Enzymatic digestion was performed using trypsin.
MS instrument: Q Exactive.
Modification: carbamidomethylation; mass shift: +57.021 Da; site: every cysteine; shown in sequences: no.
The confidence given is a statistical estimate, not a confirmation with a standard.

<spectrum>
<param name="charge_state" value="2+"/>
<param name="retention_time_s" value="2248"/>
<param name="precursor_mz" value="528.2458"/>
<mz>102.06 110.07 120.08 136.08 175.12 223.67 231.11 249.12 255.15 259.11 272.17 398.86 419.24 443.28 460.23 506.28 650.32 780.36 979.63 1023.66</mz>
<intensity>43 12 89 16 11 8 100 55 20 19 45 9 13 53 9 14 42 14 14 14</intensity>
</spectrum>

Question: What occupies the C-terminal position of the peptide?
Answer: Arginine, symbol R.

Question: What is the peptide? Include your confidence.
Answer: EFEGSSFPR (99%)

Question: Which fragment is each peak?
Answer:
120.08 → immonium F
249.12 → a2+
272.17 → y2+
102.06 → a1+
650.32 → y6+
255.15 → y2-NH3+
259.11 → b2-H2O+
506.28 → y4+
419.24 → y3+
175.12 → y1+